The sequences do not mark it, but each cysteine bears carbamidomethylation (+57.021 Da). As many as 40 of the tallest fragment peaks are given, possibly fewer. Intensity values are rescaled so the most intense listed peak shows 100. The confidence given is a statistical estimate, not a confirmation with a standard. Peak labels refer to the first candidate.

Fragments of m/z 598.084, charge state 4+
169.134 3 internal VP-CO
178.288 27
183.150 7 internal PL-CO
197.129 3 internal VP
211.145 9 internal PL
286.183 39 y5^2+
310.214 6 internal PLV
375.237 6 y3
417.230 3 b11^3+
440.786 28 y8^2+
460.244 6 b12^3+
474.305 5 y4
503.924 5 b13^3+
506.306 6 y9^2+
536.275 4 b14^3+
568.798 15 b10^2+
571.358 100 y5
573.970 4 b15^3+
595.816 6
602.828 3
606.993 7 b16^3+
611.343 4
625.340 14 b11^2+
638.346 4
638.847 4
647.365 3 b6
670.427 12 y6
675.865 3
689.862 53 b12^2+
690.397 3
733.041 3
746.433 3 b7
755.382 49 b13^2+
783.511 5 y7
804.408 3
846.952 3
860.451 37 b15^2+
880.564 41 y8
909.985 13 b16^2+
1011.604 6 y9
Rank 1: HKGPLNVFENIEMPLVPVLSR
Probability correct: 99%
Modified residues: none | Chemical formula: C109H177N29O29S | Monoisotopic mass: 2388.2988 Da | Bonds covered: 11 of 20 | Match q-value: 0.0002 | Protein's organism: Escherichia coli | Precursor neutral mass: 2388.307 Da | Order not fixed by the main ion series: H1-N6, F8-N10, L19-R21

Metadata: Taxon: Escherichia coli. Experimental condition: fraction: peptide SEC fraction 7. Cleavage enzyme: trypsin. The spectra come from Orbitrap Fusion Lumos, and fragmentation was by HCD.